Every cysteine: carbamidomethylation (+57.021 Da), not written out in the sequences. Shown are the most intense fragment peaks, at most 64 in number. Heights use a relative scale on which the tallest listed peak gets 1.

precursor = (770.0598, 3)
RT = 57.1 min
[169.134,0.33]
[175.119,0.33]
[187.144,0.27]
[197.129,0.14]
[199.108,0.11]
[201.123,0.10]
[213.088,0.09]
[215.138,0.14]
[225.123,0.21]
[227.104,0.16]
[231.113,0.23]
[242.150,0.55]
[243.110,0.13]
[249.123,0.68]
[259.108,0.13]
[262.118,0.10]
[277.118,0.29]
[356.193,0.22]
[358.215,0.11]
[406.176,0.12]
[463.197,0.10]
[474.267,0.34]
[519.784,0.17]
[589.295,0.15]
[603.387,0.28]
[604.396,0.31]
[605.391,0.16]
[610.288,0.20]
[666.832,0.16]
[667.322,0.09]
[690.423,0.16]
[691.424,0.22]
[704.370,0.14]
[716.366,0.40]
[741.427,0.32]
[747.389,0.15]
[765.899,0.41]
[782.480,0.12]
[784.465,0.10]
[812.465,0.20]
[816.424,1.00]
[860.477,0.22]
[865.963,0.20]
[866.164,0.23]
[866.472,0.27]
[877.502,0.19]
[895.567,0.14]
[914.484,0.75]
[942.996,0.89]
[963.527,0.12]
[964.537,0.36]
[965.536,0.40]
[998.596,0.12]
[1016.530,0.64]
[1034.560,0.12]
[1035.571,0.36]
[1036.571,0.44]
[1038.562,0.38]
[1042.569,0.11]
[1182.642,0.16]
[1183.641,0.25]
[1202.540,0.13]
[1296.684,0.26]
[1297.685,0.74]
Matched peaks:
175.119 → y1+
474.267 → y4+
589.295 → y5+
610.288 → y10++
666.832 → y11++
716.366 → y12++
765.899 → y13++
816.424 → y14++
865.963 → y15++
914.484 → y16++
942.996 → y17++
1016.530 → y18++
277.118 → b2+
1202.540 → y10-NH3+
259.108 → b2-H2O+
406.176 → b3-H2O+
463.197 → b4-H2O+
249.123 → a2+
169.134 → internal PV-CO
197.129 → internal PV
201.123 → internal VT
358.215 → internal IPF
Matches:
- EFFGPVTVVIPFRDDDEAVR	99%
Modifications: none
Formula: C106H158N26O32
Calculated monoisotopic mass: 2307.1535 Da
Mass error: +1.7 ppm
Explained intensity: 44%
Bonds covered: 12 of 19
Protein's organism: Frankia alni
Observed mass: 2307.158 Da
Likely co-fragmented peptide: IQNFASWSPFLVK [z=2] - b2+ 242.150, b3+ 356.193, y5+ 603.387, y6+ 690.423, y8+ 963.527

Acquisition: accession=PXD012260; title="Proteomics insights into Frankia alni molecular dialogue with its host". Taxonomy: Frankia alni ACN14a. Conditions of this sample: strain: ACN14a. Cleavage enzyme: trypsin. MS instrument: Q Exactive.